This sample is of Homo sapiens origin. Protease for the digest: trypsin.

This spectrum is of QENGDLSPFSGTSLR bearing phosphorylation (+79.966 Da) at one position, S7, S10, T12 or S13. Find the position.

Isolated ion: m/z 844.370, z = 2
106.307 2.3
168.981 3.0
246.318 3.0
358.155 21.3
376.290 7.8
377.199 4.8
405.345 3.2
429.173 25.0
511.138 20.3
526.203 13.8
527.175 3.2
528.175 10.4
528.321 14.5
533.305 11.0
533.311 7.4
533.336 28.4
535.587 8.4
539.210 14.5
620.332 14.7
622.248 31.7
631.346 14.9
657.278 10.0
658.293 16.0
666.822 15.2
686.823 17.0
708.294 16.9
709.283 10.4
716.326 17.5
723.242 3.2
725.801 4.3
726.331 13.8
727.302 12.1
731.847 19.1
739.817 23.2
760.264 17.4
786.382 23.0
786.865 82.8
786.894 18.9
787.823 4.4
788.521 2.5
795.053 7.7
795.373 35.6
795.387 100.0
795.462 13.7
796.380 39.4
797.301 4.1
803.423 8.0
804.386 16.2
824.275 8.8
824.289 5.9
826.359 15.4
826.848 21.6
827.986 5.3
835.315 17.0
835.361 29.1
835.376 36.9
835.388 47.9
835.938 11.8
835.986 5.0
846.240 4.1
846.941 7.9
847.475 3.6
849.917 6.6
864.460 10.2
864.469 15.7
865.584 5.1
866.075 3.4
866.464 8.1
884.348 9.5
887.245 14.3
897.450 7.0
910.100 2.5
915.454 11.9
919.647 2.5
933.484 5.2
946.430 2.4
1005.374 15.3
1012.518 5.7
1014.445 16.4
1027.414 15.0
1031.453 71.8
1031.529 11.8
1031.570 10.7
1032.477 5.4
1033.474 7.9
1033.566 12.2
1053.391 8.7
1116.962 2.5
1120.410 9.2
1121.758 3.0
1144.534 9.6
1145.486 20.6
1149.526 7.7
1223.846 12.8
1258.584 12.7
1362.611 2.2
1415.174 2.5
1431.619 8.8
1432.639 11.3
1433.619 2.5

The modified site is S7, giving QENGDLS[Phospho]PFSGTSLR. y6 at 620.332, b7 at 824.289 and y8 at 864.460 will fit S7 but will not fit S10. The signal assigned to y5 at 533.305, y6 at 620.332 and y8 at 864.460 is compatible with S7 and not with T12. A modification at S7 accounts for y5 at 533.305, y6 at 620.332 and y8 at 864.460, whereas one at S13 does not.

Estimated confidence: almost certain, 99%
Annotated peaks: y5 533.305; y6 620.332; y8 864.460; y9 1031.453; y10 1144.534; b4 429.173; b6 657.278; b7 824.289; y9-H3PO4 933.484; y9-NH3 1014.445; y13-H3PO4++ 666.822; b5-NH3 527.175; precursor-H3PO4++ 795.387; precursor-H2O++ 835.361